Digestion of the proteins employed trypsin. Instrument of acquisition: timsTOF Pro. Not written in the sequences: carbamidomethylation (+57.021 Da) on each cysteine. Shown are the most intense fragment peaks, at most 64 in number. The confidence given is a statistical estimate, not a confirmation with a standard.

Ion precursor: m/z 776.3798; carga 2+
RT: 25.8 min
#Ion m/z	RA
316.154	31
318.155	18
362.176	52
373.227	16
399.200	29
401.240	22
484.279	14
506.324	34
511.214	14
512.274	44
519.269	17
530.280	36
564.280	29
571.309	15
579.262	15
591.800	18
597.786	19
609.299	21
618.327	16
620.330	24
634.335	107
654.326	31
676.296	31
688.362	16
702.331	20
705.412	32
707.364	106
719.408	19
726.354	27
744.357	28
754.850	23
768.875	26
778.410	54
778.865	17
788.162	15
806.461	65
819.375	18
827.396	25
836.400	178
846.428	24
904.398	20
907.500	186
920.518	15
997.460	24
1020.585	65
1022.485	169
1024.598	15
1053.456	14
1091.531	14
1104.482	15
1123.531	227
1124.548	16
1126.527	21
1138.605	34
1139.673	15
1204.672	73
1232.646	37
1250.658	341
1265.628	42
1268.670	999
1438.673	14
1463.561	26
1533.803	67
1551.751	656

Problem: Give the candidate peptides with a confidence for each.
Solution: LSDITWESDTVASK (0.99)

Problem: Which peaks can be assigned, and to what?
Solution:
620.33 y6
707.36 y7
836.40 y8
1022.49 y9
1123.53 y10
1438.67 y13
316.15 b3
530.28 b5
819.38 y8-17
512.27 b5-18
827.40 b7-18

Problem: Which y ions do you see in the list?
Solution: y6, y7, y8, y9, y10 and y13.

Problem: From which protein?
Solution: Uncharacterized protein (AM587_10009344, W2NBK9), residues 407 to 420; the same sequence is also encoded elsewhere (other genes: 1).

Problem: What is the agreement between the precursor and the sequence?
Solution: The m/z should be 776.3805 in theory, so the error is -0.9 ppm.